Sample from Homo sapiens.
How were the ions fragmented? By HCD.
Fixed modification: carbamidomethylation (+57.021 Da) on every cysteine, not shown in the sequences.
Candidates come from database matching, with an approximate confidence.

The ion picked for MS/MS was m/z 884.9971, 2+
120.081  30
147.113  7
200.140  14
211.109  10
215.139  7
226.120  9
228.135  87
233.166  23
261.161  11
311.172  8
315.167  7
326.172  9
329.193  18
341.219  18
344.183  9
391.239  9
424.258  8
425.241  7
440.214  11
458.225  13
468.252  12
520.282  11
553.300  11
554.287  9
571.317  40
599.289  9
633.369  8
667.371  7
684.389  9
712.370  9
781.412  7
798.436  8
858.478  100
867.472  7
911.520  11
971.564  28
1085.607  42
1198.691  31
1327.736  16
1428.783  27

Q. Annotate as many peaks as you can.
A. 147.11 (y1+) | 200.14 (a2+) | 211.11 (b2-NH3+) | 215.14 (IT internal) | 226.12 (PQ internal) | 228.14 (b2+) | 326.17 (ITE-H2O internal) | 341.22 (b3+) | 344.18 (ITE internal) | 391.24 (y3+) | 424.26 (b4-H2O+) | 425.24 (b4-NH3+) | 458.23 (NITE internal) | 520.28 (y4+) | 553.30 (b5-H2O+) | 554.29 (b5-NH3+) | 599.29 (PQLEM internal) | 633.37 (y5+) | 667.37 (b6-NH3+) | 684.39 (b6+) | 712.37 (PQLEML internal) | 781.41 (b7-NH3+) | 798.44 (b7+) | 858.48 (y7+) | 911.52 (b8+) | 971.56 (y8+) | 1085.61 (y9+) | 1198.69 (y10+) | 1327.74 (y11+) | 1428.78 (y12+)

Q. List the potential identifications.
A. INITELNLPQLEMLK (99%)

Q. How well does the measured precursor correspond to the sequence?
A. That is an error of -0.5 ppm, since the calculated m/z is 884.9975.

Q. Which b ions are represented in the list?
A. b2, b3, b6, b7 and b8.

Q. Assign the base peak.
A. For m/z 858.478, the assignment is y7+: the last 7 residues (PQLEMLK), charge 1+.